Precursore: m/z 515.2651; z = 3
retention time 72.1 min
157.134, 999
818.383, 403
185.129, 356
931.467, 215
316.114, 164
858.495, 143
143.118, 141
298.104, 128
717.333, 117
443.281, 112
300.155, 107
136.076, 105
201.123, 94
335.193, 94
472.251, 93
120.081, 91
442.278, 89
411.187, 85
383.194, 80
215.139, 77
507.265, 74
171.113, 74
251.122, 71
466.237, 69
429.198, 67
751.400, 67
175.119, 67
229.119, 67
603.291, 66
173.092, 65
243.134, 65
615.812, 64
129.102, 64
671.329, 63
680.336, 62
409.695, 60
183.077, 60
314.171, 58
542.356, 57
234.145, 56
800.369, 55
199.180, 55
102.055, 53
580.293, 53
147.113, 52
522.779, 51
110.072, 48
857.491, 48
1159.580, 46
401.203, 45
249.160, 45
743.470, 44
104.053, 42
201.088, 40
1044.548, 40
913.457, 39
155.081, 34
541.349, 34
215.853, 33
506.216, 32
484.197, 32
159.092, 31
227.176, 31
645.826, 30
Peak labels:
ion	m/z
y1	147.113
y2	234.145
y3	335.193
y4	472.251
y5	603.291
y6	717.333
y7	818.383
y7 2+	409.695
y8	931.467
y8 2+	466.237
y9	1044.548
y9 2+	522.779
y10	1159.580
y10 2+	580.293
y11 2+	615.812
y12 2+	680.336
b2	185.129
b3	314.171
y1-H2O	129.102
y7-H2O	800.369
y8-H2O	913.457
y12-H2O 2+	671.329
a2	157.134
internal EA-CO	173.092
internal EA-H2O	183.077
internal LL-CO	199.180
internal EA	201.088
internal DL-CO	201.123
internal LT	215.139
internal LL	227.176
internal DL	229.119
internal LE	243.134
internal EAD-H2O	298.104
internal ADL	300.155
internal EAD	316.114
internal LEAD	429.198
internal TNMH	484.197
immonium E	102.055
immonium M	104.053
immonium H	110.072
Plausible peptides:
1) ALEADLLTNMHTSK: 99%
Modified residues: none; Molecular formula: C65H110N18O23S; Monoisotopic mass: 1542.7712 Da; Precursor error: +1.5 ppm; Backbone bonds with an ion: 12 of 13; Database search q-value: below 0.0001; Protein's organism: Mus musculus; Precursor neutral mass: 1542.773 Da

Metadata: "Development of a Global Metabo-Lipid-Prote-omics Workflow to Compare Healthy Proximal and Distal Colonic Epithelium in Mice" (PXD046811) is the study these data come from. Species sampled: Mus musculus. Conditions of this sample: genotype: wild type; health: healthy. Peptides were generated by digestion with trypsin. Spectra were acquired by HCD fragmentation; the instrument was Q Exactive HF-X.